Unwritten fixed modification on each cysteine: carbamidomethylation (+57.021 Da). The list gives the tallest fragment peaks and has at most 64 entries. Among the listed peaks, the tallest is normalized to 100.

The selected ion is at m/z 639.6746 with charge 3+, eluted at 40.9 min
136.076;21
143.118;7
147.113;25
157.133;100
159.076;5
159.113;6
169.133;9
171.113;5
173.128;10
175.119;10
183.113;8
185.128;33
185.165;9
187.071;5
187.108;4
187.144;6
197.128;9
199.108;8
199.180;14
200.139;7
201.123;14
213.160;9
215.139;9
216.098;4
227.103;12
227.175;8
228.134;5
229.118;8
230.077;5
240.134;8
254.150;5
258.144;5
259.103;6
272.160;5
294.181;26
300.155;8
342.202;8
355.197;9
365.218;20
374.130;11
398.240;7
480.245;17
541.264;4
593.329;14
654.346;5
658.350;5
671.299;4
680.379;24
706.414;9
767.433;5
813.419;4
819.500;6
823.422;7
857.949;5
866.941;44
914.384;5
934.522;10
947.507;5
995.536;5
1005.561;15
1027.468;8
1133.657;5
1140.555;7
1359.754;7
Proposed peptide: ALSGNDPEKADLLIDAFK
Estimated probability: 0.99
Lower-ranked matches: none
Elemental formula: C85H137N21O29
Backbone bonds with an ion: 13 of 17
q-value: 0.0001
Precursor neutral mass: 1916.002 Da
Order not shown by the fragments: A1-L2, G4-D6, P7-E8
Annotation: [(147.11, "y1"), (294.18, "y2"), (365.22, "y3"), (183.11, "y3^2"), (480.25, "y4"), (593.33, "y5"), (706.41, "y6"), (819.50, "y7"), (934.52, "y8"), (1005.56, "y9"), (1133.66, "y10"), (1359.75, "y12"), (680.38, "y12^2"), (823.42, "y15^2"), (866.94, "y16^2"), (185.13, "b2"), (272.16, "b3"), (254.15, "b3-H2O"), (157.13, "a2"), (159.08, "int AD-CO"), (173.13, "int LS-CO"), (187.07, "int AD"), (199.11, "int PE-CO"), (199.18, "int LL-CO"), (200.14, "int KA"), (201.12, "int LS"), (227.10, "int PE"), (227.18, "int LL"), (229.12, "int DL"), (230.08, "int ND"), (240.13, "int EK-H2O"), (258.14, "int EK"), (259.10, "int SGN"), (300.16, "int ADL"), (342.20, "int DLL"), (355.20, "int PEK"), (374.13, "int SGND"), (541.26, "int PEKAD"), (654.35, "int PEKADL")]

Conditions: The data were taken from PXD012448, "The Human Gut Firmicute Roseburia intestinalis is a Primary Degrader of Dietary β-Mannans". Sample species: Roseburia intestinalis L1-82. Conditions of this sample: strain: L1-82; genome: PRJNA30005; medium: YCFA with 0.5% glucose; time: mid-exponential phase. Proteolysis: trypsin. Fragmentation was carried out by HCD, with Q Exactive as the instrument.